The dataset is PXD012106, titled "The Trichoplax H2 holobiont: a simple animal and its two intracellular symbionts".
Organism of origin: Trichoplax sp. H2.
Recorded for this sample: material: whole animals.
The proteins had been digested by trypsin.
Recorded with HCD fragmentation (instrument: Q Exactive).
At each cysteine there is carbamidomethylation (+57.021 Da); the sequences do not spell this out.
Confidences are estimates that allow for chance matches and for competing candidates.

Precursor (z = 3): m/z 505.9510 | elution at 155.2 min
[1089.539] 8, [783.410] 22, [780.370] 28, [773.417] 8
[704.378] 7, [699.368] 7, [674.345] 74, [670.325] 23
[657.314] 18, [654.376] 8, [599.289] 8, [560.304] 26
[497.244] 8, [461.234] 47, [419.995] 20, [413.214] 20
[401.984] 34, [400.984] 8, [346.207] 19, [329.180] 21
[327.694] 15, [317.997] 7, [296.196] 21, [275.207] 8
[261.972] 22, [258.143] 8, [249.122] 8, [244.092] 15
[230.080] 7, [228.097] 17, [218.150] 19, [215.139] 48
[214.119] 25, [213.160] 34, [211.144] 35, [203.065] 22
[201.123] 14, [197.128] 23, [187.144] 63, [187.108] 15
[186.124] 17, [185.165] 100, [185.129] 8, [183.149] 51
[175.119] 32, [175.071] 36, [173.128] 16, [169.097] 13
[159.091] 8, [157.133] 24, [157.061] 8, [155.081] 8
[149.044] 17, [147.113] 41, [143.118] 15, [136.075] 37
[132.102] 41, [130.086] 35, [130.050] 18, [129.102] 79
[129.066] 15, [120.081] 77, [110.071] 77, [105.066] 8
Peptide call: IVTITGSAVNVDQAK
Estimated confidence: very high, 99%
Formula: C65H114N18O23 | Mass error: +0.5 ppm | Share of listed intensity explained: 35% | Bond coverage: 8 of 14 | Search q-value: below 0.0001 | Protein match: K Homology domain-containing protein (TRIADDRAFT_53440, B3RP85) | Position in protein: 159-173 | Measured neutral mass: 1514.831 Da
Marked peaks:
[1089.539] 8 <none>, [783.410] 22 <none>, [780.370] 28 <none>, [773.417] 8 <y7>
[704.378] 7 <none>, [699.368] 7 <none>, [674.345] 74 <y6>, [670.325] 23 <none>
[657.314] 18 <y6-17>, [654.376] 8 <b7-18>, [599.289] 8 <none>, [560.304] 26 <y5>
[497.244] 8 <none>, [461.234] 47 <y4>, [419.995] 20 <none>, [413.214] 20 <none>
[401.984] 34 <none>, [400.984] 8 <none>, [346.207] 19 <y3>, [329.180] 21 <y3-17>
[327.694] 15 <none>, [317.997] 7 <none>, [296.196] 21 <b3-18>, [275.207] 8 <none>
[261.972] 22 <none>, [258.143] 8 <int(SAV)>, [249.122] 8 <none>, [244.092] 15 <none>
[230.080] 7 <none>, [228.097] 17 <none>, [218.150] 19 <y2>, [215.139] 48 <none>
[214.119] 25 <none>, [213.160] 34 <b2>, [211.144] 35 <none>, [203.065] 22 <none>
[201.123] 14 <y2-17>, [197.128] 23 <none>, [187.144] 63 <none>, [187.108] 15 <none>
[186.124] 17 <none>, [185.165] 100 <a2>, [185.129] 8 <none>, [183.149] 51 <none>
[175.119] 32 <none>, [175.071] 36 <none>, [173.128] 16 <none>, [169.097] 13 <none>
[159.091] 8 <none>, [157.133] 24 <none>, [157.061] 8 <none>, [155.081] 8 <none>
[149.044] 17 <none>, [147.113] 41 <y1>, [143.118] 15 <none>, [136.075] 37 <none>
[132.102] 41 <none>, [130.086] 35 <y1-17>, [130.050] 18 <none>, [129.102] 79 <y1-18>
[129.066] 15 <none>, [120.081] 77 <none>, [110.071] 77 <none>, [105.066] 8 <none>
Likely interfering peptide: DSSCATLLAWHEK, 3+, precursor 506.57. Ions: b2 203.065, y3 413.214, y4 599.289, y5 670.325, y6 783.410